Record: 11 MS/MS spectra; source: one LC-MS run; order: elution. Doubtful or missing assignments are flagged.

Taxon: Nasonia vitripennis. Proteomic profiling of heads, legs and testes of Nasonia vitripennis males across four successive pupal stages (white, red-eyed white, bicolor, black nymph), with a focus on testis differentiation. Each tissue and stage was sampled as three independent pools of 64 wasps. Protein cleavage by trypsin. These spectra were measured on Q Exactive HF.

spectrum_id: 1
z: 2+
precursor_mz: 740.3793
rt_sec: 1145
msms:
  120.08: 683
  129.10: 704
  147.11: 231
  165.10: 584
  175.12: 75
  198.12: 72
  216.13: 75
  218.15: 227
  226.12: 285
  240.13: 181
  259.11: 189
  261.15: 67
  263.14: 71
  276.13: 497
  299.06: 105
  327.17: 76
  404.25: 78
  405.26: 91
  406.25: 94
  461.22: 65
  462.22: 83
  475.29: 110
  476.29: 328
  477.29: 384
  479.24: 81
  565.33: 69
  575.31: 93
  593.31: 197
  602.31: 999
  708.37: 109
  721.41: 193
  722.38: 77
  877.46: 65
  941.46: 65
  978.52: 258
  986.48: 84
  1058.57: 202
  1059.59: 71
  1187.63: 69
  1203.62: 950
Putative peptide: FQPQTTSDKVEAK as its M+1 isotope
Conf.: 0.90
Alternatives: nothing close
Ion assignments:
602.31: y11^2+
1203.62: y11
129.10: y1-H2O
120.08: imm F
276.13: b2
226.12: internal QP
978.52: y9
147.11: y1
218.15: y2
593.31: y11-H2O^2+
259.11: b2-NH3
327.17: internal PQT
198.12: internal QP-CO
877.46: y8

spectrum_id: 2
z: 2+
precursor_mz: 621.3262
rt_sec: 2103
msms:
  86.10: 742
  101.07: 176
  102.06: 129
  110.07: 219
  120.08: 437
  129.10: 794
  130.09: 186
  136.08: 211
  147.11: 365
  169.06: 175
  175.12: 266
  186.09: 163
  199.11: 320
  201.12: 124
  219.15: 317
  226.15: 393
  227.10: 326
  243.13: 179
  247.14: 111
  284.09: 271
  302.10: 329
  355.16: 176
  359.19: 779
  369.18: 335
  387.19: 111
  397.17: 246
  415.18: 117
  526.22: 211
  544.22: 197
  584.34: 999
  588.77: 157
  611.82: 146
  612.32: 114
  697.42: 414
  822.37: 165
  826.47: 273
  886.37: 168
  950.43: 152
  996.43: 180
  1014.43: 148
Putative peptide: EGDLEIPKPDK as its M+1 isotope
Conf.: 0.99
Alternatives: nothing close
Ion assignments:
584.34: y5
129.10: y1-H2O
359.19: y3
86.10: imm L/I
697.42: y6
226.15: internal PK
147.11: y1
302.10: b3
826.47: y7
284.09: b3-H2O
397.17: b4-H2O
526.22: b5-H2O
544.22: b5
130.09: y1-NH3
243.13: internal LE
169.06: b2-H2O
611.82: precursor-H2O^2+
102.06: a1
415.18: b4
612.32: precursor-NH3^2+
387.19: a4

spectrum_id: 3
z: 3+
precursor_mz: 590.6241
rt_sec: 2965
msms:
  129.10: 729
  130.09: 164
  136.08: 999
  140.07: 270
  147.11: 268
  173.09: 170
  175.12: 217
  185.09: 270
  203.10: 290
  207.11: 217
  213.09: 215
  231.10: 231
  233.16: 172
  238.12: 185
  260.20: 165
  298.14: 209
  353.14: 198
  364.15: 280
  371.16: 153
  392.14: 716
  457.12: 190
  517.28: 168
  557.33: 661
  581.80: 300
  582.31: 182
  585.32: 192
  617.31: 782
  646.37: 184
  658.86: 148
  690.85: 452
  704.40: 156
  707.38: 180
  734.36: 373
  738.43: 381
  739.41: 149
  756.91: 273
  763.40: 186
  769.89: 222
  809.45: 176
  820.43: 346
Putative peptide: ETASFAENVEQLM[Oxidation]RK as its M+1 isotope
Conf.: 0.99
Alternatives: nothing close
Ion assignments:
617.31: y10^2+
129.10: y1-H2O
690.85: y11^2+
734.36: y12^2+
820.43: y6
581.80: y9^2+
203.10: a2
147.11: y1
231.10: b2
769.89: y13^2+
213.09: b2-H2O
585.32: y10-CH4SO^2+
517.28: y8^2+
130.09: y1-NH3
371.16: b4-H2O

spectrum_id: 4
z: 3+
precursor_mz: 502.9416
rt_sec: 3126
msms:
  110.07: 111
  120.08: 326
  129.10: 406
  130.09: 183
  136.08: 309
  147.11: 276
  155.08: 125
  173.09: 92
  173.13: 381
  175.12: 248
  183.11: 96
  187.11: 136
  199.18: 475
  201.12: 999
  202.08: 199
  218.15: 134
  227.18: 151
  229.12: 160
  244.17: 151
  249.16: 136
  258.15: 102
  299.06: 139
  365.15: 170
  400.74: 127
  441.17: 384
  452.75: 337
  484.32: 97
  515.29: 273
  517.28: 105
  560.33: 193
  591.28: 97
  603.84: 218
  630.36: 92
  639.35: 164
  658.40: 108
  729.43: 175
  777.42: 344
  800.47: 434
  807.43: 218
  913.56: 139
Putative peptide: DLSNYIAANQIKR as its M+1 isotope
Conf.: 0.99
Alternatives: nothing close
Ion assignments:
201.12: a2
800.47: y7
136.08: imm Y
175.12: y1
729.43: y6
365.15: internal SNY
639.35: y11^2+
229.12: b2
913.56: y8
400.74: y7^2+
658.40: y5

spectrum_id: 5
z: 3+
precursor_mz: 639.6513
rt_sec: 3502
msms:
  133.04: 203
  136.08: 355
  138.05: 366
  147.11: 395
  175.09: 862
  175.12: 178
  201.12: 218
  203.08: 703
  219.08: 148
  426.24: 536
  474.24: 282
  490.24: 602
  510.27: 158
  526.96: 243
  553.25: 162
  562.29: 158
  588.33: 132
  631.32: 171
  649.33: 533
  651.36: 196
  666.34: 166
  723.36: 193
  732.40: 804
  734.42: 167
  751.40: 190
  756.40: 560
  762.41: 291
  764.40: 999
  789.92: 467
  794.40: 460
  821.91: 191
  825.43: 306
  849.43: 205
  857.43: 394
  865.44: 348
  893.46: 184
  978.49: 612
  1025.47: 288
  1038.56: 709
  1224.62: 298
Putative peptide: AMADPEVQSILRDPAM[Oxidation]R as its M+1 isotope
Conf.: 0.90
Alternatives: nothing close
Ion assignments:
764.40: y13^2+
175.09: a2
732.40: y13-CH4SO^2+
203.08: b2
490.24: y4
426.24: y4-CH4SO
857.43: y15^2+
825.43: y15-CH4SO^2+
651.36: y11^2+
821.91: y14^2+
175.12: y1

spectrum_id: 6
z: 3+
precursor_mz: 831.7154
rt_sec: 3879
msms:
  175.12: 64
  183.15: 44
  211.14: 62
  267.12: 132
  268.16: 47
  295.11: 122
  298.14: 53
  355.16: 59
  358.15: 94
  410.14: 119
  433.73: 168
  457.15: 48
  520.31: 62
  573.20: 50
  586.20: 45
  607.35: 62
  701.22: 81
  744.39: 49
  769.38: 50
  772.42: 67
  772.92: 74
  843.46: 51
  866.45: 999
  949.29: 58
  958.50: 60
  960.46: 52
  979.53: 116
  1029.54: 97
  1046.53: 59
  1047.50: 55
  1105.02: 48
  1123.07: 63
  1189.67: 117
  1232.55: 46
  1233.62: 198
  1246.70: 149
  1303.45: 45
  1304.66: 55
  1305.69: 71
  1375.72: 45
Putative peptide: M[Oxidation]FDYTDC[Carbamidomethyl]PAEGPLLPGSHAIER as its M+1 isotope
Conf.: 0.99
Alternatives: nothing close
Ion assignments:
866.45: y8
433.73: y8^2+
1246.70: y12
267.12: a2
295.11: b2
410.14: b3
1189.67: y11
979.53: y9
772.92: y15^2+ 13C
772.42: y15^2+
175.12: y1
211.14: internal PL
355.16: internal PAEG
949.29: b7
298.14: internal PAE
960.46: y18^2+
769.38: y7
573.20: b4
268.16: internal GPL
1375.72: y13
1303.45: b11
183.15: internal PL-CO

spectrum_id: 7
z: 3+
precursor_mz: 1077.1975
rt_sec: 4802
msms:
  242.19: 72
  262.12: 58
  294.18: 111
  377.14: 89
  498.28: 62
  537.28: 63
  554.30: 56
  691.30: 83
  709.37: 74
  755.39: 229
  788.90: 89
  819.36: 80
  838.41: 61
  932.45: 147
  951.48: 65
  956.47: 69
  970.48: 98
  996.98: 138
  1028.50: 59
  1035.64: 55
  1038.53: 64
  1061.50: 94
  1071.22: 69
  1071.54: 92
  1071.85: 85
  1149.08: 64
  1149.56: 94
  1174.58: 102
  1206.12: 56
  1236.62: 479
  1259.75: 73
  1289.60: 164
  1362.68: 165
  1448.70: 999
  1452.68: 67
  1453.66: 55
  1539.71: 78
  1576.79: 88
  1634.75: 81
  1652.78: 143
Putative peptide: FNDKGEQIELDYSLKPDPTSIETAGWFK as its M+1 isotope
Conf.: 0.99
Alternatives: nothing close
Ion assignments:
1448.70: y13
1236.62: y11
1362.68: y24^2+
1289.60: b11
932.45: b8
1652.78: b14
996.98: b17^2+
294.18: y2
1174.58: b10
970.48: y17^2+
1061.50: b9
377.14: b3
788.90: y14^2+
1576.79: y14
691.30: b6
1634.75: b14-H2O
819.36: b7
1539.71: b13
709.37: y6
242.19: internal LK
1452.68: b12
951.48: y8
1038.53: y9
1149.08: y20^2+
537.28: y4
838.41: y7
262.12: b2

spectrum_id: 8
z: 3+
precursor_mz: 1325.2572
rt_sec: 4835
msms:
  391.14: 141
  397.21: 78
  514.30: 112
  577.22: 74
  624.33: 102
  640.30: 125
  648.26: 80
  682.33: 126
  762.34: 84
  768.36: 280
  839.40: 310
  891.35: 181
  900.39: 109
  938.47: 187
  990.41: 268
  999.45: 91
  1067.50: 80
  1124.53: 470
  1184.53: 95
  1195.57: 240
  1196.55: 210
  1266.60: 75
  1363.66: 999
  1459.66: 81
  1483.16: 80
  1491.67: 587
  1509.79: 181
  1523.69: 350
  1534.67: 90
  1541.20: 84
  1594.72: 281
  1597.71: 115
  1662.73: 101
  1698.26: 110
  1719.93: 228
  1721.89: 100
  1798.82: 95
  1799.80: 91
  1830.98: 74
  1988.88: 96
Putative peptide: VC[Carbamidomethyl]MWADQVPEC[Carbamidomethyl]RVEEVANGFAC[Carbamidomethyl]PAAGEVAGASGSFSR as its M+2 isotope
Conf.: 0.99
Alternatives: nothing close
Ion assignments:
1363.66: y15
1491.67: y29^2+
1124.53: y12
1523.69: y16
839.40: y9
1594.72: y17
768.36: y8
990.41: b8
1195.57: y13
938.47: y10
891.35: b7
391.14: b3
682.33: y15^2+
640.30: y6
1698.26: y33^2+
1662.73: y32^2+
1798.82: y19
1541.20: y30^2+
762.34: y16^2+
1483.16: y29-NH3^2+
648.26: b5
1067.50: y11
1266.60: y14
577.22: b4

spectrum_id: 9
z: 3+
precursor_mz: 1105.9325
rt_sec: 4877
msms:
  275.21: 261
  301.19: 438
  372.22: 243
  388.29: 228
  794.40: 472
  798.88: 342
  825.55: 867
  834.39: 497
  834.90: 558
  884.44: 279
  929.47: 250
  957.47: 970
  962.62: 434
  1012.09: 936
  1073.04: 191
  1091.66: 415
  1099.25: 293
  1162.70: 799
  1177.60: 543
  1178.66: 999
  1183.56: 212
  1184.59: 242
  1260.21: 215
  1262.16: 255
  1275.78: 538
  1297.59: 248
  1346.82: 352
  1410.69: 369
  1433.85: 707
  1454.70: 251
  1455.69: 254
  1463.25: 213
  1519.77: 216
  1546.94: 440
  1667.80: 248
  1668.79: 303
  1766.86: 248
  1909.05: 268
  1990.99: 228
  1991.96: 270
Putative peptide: IVTVEDHYPEGGLGEAVLSAIAEHPNLILKK as its M+3 isotope
Conf.: 0.99
Alternatives: nothing close
Ion assignments:
1178.66: y23^2+
957.47: b8
825.55: y7
1162.70: y10
1433.85: y13
834.90: b16^2+ 13C
1275.78: y11
834.39: b16^2+
794.40: b7
1546.94: y14
962.62: y8
1091.66: y9
1410.69: b13
1346.82: y12
798.88: b15^2+
1099.25: precursor-NH3^3+
275.21: y2
929.47: a8
1297.59: b12
1766.86: b17
1667.80: b16
388.29: y3
1519.77: b29^2+
1260.21: y24^2+
1463.25: b28^2+
1183.56: b10

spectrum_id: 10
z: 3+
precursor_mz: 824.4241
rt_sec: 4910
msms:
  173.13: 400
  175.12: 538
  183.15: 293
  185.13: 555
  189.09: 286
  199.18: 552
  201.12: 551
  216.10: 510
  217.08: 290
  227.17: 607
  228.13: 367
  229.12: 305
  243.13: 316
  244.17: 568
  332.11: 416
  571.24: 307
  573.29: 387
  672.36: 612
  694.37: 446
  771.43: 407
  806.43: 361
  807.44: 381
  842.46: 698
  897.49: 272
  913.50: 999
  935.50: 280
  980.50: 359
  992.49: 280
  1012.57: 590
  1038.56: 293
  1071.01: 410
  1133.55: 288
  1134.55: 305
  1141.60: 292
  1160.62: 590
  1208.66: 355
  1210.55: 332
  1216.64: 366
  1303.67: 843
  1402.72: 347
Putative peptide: ALNSFLEEYVSGEEDIEVAVKK as its M+2 isotope
Conf.: 0.55
Alternatives: nothing close
Ion assignments:
1303.67: y12
1012.57: y9-H2O
185.13: b2
1216.64: y11
1402.72: y13
1134.55: y20-NH3^2+
1141.60: y10-H2O

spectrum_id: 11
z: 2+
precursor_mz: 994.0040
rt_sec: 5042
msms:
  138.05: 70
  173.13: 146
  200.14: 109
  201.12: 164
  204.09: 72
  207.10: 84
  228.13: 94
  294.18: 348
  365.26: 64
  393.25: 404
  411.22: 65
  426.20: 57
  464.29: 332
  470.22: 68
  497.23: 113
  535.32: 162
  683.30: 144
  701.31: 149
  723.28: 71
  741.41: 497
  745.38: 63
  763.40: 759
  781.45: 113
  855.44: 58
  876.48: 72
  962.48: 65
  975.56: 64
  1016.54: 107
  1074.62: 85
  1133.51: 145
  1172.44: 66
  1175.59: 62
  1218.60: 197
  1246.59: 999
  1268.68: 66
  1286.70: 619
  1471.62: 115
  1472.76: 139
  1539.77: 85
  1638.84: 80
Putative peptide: not identified